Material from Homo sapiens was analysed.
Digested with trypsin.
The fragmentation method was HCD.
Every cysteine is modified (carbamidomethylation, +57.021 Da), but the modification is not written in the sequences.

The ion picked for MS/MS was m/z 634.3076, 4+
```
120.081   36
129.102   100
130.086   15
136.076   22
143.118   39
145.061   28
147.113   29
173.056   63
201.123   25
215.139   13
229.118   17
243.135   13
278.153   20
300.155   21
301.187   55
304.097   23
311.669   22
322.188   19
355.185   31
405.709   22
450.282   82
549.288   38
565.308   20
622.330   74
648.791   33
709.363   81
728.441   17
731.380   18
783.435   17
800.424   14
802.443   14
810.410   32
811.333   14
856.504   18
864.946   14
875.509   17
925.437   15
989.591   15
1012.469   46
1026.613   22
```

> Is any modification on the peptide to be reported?
Yes. Mods: carbamylation on the N-terminus.

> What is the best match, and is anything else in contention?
{"[+43.0058]-EMYKTDLEKDIISDTSGDFRK": "confident"}

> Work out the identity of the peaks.
y1 = 147.11 | y3 = 450.28 | y4 = 565.31 | y5 = 622.33 | y5++ = 311.67 | y6 = 709.36 | y6++ = 355.19 | y7 = 810.41 | y7++ = 405.71 | y8 = 925.44 | y9 = 1012.47 | b1 = 173.06 | b2 = 304.10 | b6 = 811.33 | b10++ = 648.79 | y1-H2O = 129.10 | y1-NH3 = 130.09 | a1 = 145.06 | internal IS = 201.12 | internal LE-CO = 215.14 | internal DL = 229.12 | internal LE = 243.14 | Imm-F = 120.08 | Imm-Y = 136.08

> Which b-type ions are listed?
b1, b2, b6 and b10.

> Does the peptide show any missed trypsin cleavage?
missed=3; after K4, K9 and R20.